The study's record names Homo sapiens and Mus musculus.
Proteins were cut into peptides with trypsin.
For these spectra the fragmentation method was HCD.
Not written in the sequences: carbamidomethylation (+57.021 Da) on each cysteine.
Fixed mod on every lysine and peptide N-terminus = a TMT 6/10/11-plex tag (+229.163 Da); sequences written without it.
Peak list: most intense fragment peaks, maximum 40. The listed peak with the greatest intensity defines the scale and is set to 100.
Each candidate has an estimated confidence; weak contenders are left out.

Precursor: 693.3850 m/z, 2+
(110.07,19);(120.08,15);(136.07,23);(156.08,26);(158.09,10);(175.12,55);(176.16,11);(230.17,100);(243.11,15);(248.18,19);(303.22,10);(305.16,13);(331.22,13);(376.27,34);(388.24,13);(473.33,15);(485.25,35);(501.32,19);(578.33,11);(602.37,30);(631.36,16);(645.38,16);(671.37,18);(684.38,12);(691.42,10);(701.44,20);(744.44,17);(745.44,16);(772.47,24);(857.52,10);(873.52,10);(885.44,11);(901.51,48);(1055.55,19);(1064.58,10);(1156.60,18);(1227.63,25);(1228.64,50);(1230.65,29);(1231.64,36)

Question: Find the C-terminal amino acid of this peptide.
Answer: Arginine [R].

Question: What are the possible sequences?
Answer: TGLTVAEYFR
Match confidence: 99%

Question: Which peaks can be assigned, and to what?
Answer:
120.08 → imm F
136.07 → imm Y
158.09 → y1-NH3
175.12 → y1
230.17 → whole tag
303.22 → a1
305.16 → y2-NH3
331.22 → b1
388.24 → b2
473.33 → a3
485.25 → y3
501.32 → b3
602.37 → b4
684.38 → parent-H2O²⁺
701.44 → b5
772.47 → b6
873.52 → a7
885.44 → y7
901.51 → b7
1055.55 → y9
1064.58 → b8

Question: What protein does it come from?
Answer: ATP synthase F(1) complex subunit beta, mitochondrial (ATP5F1B, P06576, Homo sapiens), residues 285 to 294; the same sequence is also encoded elsewhere (other genes: 1).

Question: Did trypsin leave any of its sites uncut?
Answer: None were missed.

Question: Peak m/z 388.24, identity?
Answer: For m/z 388.24, the assignment is b2: the first 2 residues (TG), charge 1+.

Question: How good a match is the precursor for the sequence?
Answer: By calculation the m/z is 693.3850, which means an error of +0.1 ppm.